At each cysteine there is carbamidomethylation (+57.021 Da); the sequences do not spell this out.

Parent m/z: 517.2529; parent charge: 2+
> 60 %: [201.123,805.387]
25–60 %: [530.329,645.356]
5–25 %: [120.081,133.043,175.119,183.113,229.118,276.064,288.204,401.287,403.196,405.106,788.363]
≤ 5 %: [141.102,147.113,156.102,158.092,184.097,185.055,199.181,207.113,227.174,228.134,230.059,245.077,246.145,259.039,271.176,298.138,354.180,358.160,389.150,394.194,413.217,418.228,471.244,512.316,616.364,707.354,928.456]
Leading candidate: DLCDELIR
P(correct): 99%
PTMs: only the fixed ones; Chemical formula: C42H72N12O16S; Calculated mass: 1032.4910 Da; Measured neutral mass: 1032.491 Da; Order not shown by the fragments: D1-L2
Peaks accounted for: 133.043 (Imm-C(cam)), 158.092 (y1-NH3), 175.119 (y1), 199.181 (internal LI-CO), 201.123 (a2), 227.174 (internal LI), 229.118 (b2), 245.077 (internal DE), 271.176 (y2-NH3), 276.064 (internal CD), 288.204 (y2), 358.160 (internal DEL), 389.150 (b3), 394.194 (y6-H2O++), 401.287 (y3), 403.196 (y6++), 405.106 (internal CDE), 471.244 (internal DELI), 512.316 (y4-H2O), 530.329 (y4), 645.356 (y5), 788.363 (y6-NH3), 805.387 (y6)

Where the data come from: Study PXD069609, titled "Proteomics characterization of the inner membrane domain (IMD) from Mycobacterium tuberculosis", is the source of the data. Species: Mycobacterium tuberculosis TBR27. Membrane domains of Mycobacterium tuberculosis were separated by sucrose density gradient into the inner membrane domain (IMD) and the conventional plasma membrane-cell wall fraction (PM-CW). Proteomes were compared in biological triplicates. A separate IP experiment used PyrD-HA to purify IMD vesicles, with wild-type as negative control. Experimental condition: material: inner membrane domain fraction; medium: Middlebrook 7H9 with OADC. Proteolysis was carried out with trypsin. The peptides were measured on Q Exactive.